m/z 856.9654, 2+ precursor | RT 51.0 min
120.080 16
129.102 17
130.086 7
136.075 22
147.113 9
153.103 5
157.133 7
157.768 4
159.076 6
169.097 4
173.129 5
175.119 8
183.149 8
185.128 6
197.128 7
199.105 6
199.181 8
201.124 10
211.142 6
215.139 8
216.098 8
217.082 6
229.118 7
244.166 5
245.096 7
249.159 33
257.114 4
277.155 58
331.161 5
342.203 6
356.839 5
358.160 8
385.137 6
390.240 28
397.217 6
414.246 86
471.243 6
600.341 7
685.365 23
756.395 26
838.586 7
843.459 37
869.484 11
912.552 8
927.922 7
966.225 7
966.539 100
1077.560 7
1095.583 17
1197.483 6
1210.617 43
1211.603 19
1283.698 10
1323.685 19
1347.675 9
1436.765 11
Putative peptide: LYLLDEPIAGVDPAAR
Certainty: secure, 99%
Competing matches: none found
Mods: none; Elemental formula: C78H125N19O24; Cleavages seen: 10 of 15; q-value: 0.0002; Source protein: ABC transporter, ATP-binding protein (ANACAC_00926, B0MBY3); Position in protein: 153-168; Species: Anaerostipes caccae; Neutral mass: 1711.916 Da; Stretches of unproven order: L1-Y2, G10-D12, P13-A15
Fragment assignments:
- imm. Y, 136.075
- internal IA-CO, 157.133
- internal PA, 169.097
- y1, 175.119
- internal PI-CO, 183.149
- internal IA, 185.128
- internal LD-CO, 201.124
- internal PI, 211.142
- internal LD, 229.118
- a2, 249.159
- b2, 277.155
- internal LLD, 342.203
- internal LDE, 358.160
- b3, 390.240
- y4-NH3, 397.217
- y4, 414.246
- internal LLDE, 471.243
- b5-H2O, 600.341
- y7, 685.365
- y8, 756.395
- y9, 869.484
- y10, 966.539
- y11-H2O, 1077.560
- y11, 1095.583
- y12, 1210.617
- y13, 1323.685
- y14, 1436.765

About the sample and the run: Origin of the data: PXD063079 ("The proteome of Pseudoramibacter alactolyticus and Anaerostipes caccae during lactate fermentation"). Species listed for the study: Anaerostipes caccae and Pseudoramibacter alactolyticus. Mid-exponential cell pellets lysed by bead beating in deoxycholate/B-PER, TCA precipitation, reduction/alkylation, trypsin digestion, C18 tip cleanup; label-free nanoLC-MS/MS on Q Exactive, C18, positive mode, Top10 DDA. Sample details: material: cells; time: mid-exponential phase. The proteins had been digested by trypsin. The instrument was Q Exactive, and the fragmentation method was HCD.